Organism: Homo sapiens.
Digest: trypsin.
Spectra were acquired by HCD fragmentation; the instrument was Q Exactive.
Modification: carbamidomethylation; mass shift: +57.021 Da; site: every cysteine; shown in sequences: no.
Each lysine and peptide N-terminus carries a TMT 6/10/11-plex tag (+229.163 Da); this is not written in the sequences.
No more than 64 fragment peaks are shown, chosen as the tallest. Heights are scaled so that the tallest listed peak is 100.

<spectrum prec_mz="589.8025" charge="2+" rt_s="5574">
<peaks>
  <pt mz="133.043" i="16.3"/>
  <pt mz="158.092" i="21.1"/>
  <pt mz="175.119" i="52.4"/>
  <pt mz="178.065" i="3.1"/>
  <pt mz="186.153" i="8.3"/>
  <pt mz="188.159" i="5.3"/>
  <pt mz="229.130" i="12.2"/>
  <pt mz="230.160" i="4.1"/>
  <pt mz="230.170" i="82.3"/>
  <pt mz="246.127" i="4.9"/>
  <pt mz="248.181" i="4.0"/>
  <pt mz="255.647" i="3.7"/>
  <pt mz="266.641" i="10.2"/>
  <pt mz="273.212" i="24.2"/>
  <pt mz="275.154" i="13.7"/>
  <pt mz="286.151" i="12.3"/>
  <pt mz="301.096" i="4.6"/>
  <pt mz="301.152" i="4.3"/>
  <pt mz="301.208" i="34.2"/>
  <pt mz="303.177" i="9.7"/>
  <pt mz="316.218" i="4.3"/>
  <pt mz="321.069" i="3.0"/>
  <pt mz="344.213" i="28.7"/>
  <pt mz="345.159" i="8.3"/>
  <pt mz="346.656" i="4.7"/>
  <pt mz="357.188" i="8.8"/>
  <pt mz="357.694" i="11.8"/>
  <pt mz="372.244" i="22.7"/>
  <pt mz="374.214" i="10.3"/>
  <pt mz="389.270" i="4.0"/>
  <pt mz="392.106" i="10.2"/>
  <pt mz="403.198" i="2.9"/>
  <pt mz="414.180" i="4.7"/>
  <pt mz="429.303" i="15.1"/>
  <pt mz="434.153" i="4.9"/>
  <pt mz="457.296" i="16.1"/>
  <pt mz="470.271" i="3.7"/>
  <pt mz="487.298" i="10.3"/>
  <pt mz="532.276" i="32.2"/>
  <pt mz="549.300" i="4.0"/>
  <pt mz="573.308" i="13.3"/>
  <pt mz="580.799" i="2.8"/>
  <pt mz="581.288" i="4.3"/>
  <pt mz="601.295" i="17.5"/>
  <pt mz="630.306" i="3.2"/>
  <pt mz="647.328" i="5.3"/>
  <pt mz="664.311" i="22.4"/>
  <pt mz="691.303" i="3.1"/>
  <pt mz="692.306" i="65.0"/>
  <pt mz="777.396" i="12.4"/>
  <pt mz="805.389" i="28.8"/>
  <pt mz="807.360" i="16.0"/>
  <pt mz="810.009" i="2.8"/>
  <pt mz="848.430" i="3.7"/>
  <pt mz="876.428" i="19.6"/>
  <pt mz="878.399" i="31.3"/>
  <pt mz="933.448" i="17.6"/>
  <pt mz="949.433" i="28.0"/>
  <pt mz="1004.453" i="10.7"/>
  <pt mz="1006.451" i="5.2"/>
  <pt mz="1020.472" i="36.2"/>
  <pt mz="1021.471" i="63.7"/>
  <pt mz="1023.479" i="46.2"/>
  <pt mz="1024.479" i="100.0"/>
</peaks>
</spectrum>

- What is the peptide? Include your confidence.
  - AACCLAGAR [0.99]

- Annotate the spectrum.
  230.170 = intact tag, 692.306 = b4, 175.119 = y1, 301.208 = b1, 532.276 = b3, 878.399 = y8, 805.389 = b5, 273.212 = a1, 372.244 = b2, 664.311 = a4, 158.092 = y1-NH3, 876.428 = b6, 933.448 = b7, 133.043 = immonium C(cam), 807.360 = y7, 777.396 = a5, 286.151 = y3-NH3, 229.130 = y2-NH3, 374.214 = y4, 487.298 = y5, 392.106 = int(ACC), 303.177 = y3, 357.188 = y4-NH3, 345.159 = int(CLA), 647.328 = y6, 434.153 = int(CCL), 581.288 = precursor-NH3^2, 470.271 = y5-NH3, 848.430 = a6, 630.306 = y6-NH3, 321.069 = int(CC), 580.799 = precursor-H2O^2

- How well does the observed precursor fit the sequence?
  m/z (calc) = 589.8022; error = +0.5 ppm.

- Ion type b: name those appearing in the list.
  b1, b2, b3, b4, b5, b6 and b7.

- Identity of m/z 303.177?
  Ion y3 is the peak at m/z 303.177: the last 3 residues (GAR), charge 1+.

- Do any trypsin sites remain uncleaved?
  Missed cleavages: none.